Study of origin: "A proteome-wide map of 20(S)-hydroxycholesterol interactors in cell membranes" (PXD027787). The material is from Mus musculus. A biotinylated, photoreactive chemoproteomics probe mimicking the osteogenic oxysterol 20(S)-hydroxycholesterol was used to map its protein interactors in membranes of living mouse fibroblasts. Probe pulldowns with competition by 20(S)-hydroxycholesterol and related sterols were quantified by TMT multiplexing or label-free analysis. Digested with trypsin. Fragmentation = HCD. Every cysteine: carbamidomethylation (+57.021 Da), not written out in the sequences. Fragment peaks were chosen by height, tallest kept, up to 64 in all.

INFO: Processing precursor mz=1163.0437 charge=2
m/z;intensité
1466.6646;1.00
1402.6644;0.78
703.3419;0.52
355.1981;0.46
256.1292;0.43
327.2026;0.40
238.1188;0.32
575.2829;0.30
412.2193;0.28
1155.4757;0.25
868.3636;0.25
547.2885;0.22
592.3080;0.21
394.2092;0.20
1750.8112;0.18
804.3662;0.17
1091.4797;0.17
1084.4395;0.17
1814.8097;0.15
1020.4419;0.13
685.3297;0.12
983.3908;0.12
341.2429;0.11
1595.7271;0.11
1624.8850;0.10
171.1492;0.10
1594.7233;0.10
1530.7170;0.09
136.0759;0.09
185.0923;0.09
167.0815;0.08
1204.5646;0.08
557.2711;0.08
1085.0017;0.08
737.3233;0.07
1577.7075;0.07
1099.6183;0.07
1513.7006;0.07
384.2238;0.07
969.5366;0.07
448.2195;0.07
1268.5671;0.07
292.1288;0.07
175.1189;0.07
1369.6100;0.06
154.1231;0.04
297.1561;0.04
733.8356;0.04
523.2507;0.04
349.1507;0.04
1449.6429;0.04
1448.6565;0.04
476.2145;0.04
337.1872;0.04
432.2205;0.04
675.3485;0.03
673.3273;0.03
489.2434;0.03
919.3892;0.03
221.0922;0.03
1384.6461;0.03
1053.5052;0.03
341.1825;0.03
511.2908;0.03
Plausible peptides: {"(carb)-IPSAVGYQPTLATDMGTM(ox)QER": "good"}
Molecular formula: C97H157N27O35S2
Calculated mass: 2324.0777 Da
Bond coverage: 15 of 20
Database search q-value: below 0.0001
Protein: ATP synthase F(1) complex catalytic subunit beta, mitochondrial (Atp5f1b, P56480)
Location: 325-345
Species: Mus musculus
Measured neutral mass: 2324.073 Da
Residues whose order the peaks leave open: P2-S3, G6-Y7, G16-M18, Q19-E20
Peak labels:
Imm-Y 136.0759
y1 175.1189
int PSA-H2O 238.1188
int PSA 256.1292
b3 341.1825
int GYQ 349.1507
int PSAV 355.1981
a4 384.2238
b4-H2O 394.2092
b4 412.2193
y3 432.2205
int VGYQ 448.2195
b5 511.2908
int PSAVGY 575.2829
y6-CH4SO 673.3273
y13++ 733.8356
y6 737.3233
y7-CH4SO 804.3662
y7 868.3636
y8-CH4SO 919.3892
y8 983.3908
y9-CH4SO 1020.4419
y9 1084.4395
y20++ 1085.0017
y10-CH4SO 1091.4797
y10 1155.4757
y11-CH4SO 1204.5646
y11 1268.5671
y12 1369.6100
y13-CH4SO 1402.6644
y13-H2O 1448.6565
y13-NH3 1449.6429
y13 1466.6646
y14-CH4SO 1530.7170
y14-NH3 1577.7075
y14 1594.7233
y14 13C 1595.7271
y16-CH4SO 1750.8112
y16 1814.8097